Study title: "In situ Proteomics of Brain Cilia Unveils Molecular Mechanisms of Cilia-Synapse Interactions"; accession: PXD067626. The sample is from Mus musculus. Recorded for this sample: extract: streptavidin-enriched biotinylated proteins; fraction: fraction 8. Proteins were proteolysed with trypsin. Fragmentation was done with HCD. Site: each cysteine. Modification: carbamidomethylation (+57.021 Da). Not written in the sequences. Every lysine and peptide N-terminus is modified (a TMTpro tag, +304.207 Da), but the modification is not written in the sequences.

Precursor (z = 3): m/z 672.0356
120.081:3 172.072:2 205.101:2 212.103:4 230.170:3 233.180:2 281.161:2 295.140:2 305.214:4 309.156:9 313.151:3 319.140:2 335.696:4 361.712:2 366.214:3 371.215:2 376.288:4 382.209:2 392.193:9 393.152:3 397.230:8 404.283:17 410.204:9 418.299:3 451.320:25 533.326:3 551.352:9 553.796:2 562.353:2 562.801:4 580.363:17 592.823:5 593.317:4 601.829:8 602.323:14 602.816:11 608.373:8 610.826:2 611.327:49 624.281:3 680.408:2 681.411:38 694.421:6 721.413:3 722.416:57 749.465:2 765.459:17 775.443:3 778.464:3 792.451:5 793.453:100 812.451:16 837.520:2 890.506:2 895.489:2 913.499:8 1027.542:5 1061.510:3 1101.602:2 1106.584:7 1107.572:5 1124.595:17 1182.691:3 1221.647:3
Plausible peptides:
- VFGNAPPNTMTEK: near certain
Formula: C77[13C]14H146N18[15N]4O26S; Monoisotopic mass: 2013.0850 Da; Mass error: -0.0 ppm; Intensity explained: 84%; Bond coverage: 12 of 12; Source protein: WD repeat and FYVE domain-containing protein 3 (Wdfy3, Q6VNB8); Neutral mass: 2013.085 Da; Order not fixed by the main ion series: none
Peak labels:
120.08	F immonium
172.07	int. GN
212.10	int. PN
295.14	int. PNT-H2O
305.21	tag ion
309.16	int. PPN
313.15	int. PNT
319.14	int. FGN
376.29	a1
404.28	b1
410.20	int. PPNT
451.32	y1
551.35	b2
553.80	y7-H2O++
562.35	y2-H2O
562.80	y7++
580.36	y2
602.32	y8-H2O++
602.82	y8-NH3++
608.37	b3
611.33	y8++
681.41	y3
694.42	a4
722.42	b4
765.46	a5
775.44	b5-H2O
793.45	b5
812.45	y4
890.51	b6
895.49	y5-H2O
913.50	y5
1027.54	y6
1101.60	b8
1106.58	y7-H2O
1107.57	y7-NH3
1124.60	y7
1221.65	y8